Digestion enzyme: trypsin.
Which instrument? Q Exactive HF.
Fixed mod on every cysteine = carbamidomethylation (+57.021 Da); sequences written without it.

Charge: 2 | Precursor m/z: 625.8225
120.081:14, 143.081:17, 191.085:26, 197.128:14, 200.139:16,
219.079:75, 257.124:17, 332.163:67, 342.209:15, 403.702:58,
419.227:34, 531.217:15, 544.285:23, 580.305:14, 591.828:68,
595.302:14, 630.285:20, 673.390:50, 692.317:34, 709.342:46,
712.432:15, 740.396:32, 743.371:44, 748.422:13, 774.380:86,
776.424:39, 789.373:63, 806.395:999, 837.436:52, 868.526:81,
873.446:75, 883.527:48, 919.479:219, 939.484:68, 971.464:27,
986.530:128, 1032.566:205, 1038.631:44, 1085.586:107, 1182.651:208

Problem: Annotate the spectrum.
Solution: y(4)+ 595.302, y(5)+ +N 709.342, y(6)+ +P 806.395, y(6)++ 403.702, y(7)+ +L 919.479, y(8)+ +L 1032.566, b(2)+ +SM 219.079, b(3)+ +L 332.163, y(5)-NH3+ 692.317, y(6)-NH3+ 789.373, a(2)+ 191.085, F immonium 120.081

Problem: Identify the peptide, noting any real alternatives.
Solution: SMLLPNCLFR, almost certain

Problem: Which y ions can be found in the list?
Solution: y4, y5, y6, y7 and y8.

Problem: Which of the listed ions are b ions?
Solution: b2 and b3.

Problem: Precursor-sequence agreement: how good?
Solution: By calculation the m/z is 625.8228, which means an error of -0.5 ppm.

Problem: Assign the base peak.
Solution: m/z 806.395 represents y(6)+, namely the last 6 residues (PNCLFR), charge 1+.